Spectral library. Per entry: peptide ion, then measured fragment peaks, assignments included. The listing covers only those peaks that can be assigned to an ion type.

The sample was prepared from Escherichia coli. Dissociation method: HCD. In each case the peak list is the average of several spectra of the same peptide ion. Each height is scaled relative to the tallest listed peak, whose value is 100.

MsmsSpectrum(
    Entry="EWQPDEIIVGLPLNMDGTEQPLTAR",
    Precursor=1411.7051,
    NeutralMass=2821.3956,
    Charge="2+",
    peaks=[(1542.76, 100.0, "y14"), (1712.87, 59.7, "y16"), (1811.95, 27.3, "y17"), (972.51, 26.2, "y9"), (1812.92, 25.1, "y17 isotope"), (455.21, 22.6, "PDEI internal"), (342.13, 20.9, "PDE internal"), (1925.03, 18.6, "y18"), (568.30, 14.6, "PDEII internal"), (557.34, 13.5, "y5"), (898.39, 10.2, "b7"), (1655.84, 10.1, "y15"), (667.37, 8.3, "PDEIIV internal"), (1332.62, 7.5, "y12"), (298.12, 7.4, "b2-H2O"), (685.40, 7.3, "y6"), (767.30, 6.9, "b6-H2O"), (426.18, 6.8, "b3-H2O"), (1011.48, 6.6, "b8"), (2379.21, 6.5, "y22"), (1218.58, 6.2, "y11"), (880.38, 6.0, "b7-H2O"), (1280.64, 5.9, "b11"), (1167.57, 5.9, "b10"), (1087.54, 5.8, "y10"), (444.19, 5.2, "b3"), (1525.74, 4.7, "y14-NH3"), (440.25, 4.7, "QPLT internal"), (1110.54, 4.3, "b9"), (2038.09, 4.3, "y19"), (785.31, 4.2, "b6"), (315.14, 4.0, "WQ internal"), (213.09, 3.9, "PD internal"), (1524.75, 3.6, "y14-H2O"), (347.20, 3.5, "y3"), (1695.84, 3.3, "y16-NH3"), (1245.63, 3.3, "y23-NH3^2")]
)
Reliability: 99%

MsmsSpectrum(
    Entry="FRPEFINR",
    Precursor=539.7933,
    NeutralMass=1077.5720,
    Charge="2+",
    peaks=[(775.41, 100.0, "y6"), (287.15, 89.4, "b2-NH3"), (175.12, 39.3, "y1"), (120.08, 37.4, "imm F"), (304.18, 33.0, "b2"), (549.32, 24.1, "y4"), (677.34, 18.5, "b5"), (388.21, 16.2, "y6^2"), (678.35, 16.1, "y5"), (227.10, 14.7, "PE internal"), (531.28, 14.5, "prec-NH3^2"), (530.27, 13.5, "b4"), (904.47, 11.4, "b7"), (374.17, 10.8, "PEF internal"), (457.75, 9.7, "y7-NH3^2"), (762.43, 9.3, "a6"), (272.14, 8.9, "y2-NH3"), (158.09, 8.3, "y1-NH3"), (758.38, 7.0, "y6-NH3"), (199.11, 6.6, "PE-CO internal"), (790.42, 6.0, "b6"), (649.35, 4.9, "a5"), (289.16, 4.6, "y2")]
)
Reliability: 99%

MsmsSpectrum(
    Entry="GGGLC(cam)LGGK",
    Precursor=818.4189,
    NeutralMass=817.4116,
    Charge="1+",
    peaks=[(261.15, 100.0, "y3"), (374.24, 92.1, "y4"), (86.10, 71.5, "imm L/I"), (534.27, 58.4, "y5"), (445.19, 46.3, "b5"), (285.15, 38.1, "b4"), (257.16, 37.4, "a4"), (417.19, 32.1, "a5"), (133.04, 24.6, "imm C(cam)"), (129.10, 20.8, "y1-H2O"), (204.13, 18.4, "y2"), (587.30, 12.7, "a7"), (147.11, 12.6, "y1"), (704.38, 7.5, "y7"), (84.08, 7.3, "imm K-NH3"), (647.35, 3.8, "y6"), (243.14, 3.8, "y3-H2O"), (186.12, 3.5, "y2-H2O"), (597.28, 3.1, "b7-H2O"), (172.07, 2.8, "b3"), (517.25, 2.7, "y5-NH3"), (800.41, 2.7, "prec-H2O"), (615.29, 2.5, "b7")]
)
Reliability: 99%

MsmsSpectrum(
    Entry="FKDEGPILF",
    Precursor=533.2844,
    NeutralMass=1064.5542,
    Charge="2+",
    peaks=[(86.10, 100.0, "imm L/I"), (120.08, 70.3, "imm F"), (166.09, 50.0, "y1"), (279.17, 18.1, "y2"), (787.39, 11.8, "b7"), (84.08, 6.8, "imm K-NH3"), (183.15, 6.4, "PI-CO internal"), (577.26, 6.4, "b5"), (245.08, 6.2, "DE internal"), (759.40, 5.8, "a7"), (217.08, 5.8, "DE-CO internal"), (769.39, 3.7, "b7-H2O"), (391.20, 3.6, "b3"), (276.17, 3.5, "b2"), (674.31, 3.1, "b6"), (268.17, 2.8, "GPI internal"), (211.14, 2.7, "PI internal"), (155.08, 2.7, "GP internal"), (337.66, 2.4, "b6^2"), (900.48, 2.2, "b8")]
)
Reliability: 99%